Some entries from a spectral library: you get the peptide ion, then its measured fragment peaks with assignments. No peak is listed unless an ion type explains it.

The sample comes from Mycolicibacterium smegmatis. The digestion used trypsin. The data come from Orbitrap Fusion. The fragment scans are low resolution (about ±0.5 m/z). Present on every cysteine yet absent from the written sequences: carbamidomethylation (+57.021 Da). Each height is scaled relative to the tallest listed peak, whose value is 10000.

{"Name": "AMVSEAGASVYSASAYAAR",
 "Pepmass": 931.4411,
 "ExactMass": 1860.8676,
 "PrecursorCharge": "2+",
 "m_z": [175.10, 185.14, 203.08, 229.13, 302.11, 317.12, 371.21, 389.20, 480.23, 490.23, 551.37, 638.39, 709.39, 796.37, 797.42, 959.49, 960.42, 1058.54, 1059.57, 1145.54, 1146.58, 1216.66, 1217.73, 1273.64, 1274.62, 1344.65],
 "h": [10000, 1417, 6972, 2378, 2313, 2352, 2242, 1468, 1633, 1357, 1473, 2491, 2256, 4205, 2035, 8387, 4971, 3051, 2409, 6549, 4977, 2427, 2348, 6647, 5673, 3469],
 "label": ["y1 or a2", "b2-H2O", "b2", "y2-NH3", "b3", "y3", "b4-H2O", "b4", "y4", "a5", "y5", "y6", "y7", "y8", "y8 iso1", "y9", "y9 iso1", "y10", "y10 iso1", "y11", "y11 iso1", "y12", "y12 iso1", "y13", "y13 iso1", "y14"]}
Certainty: secure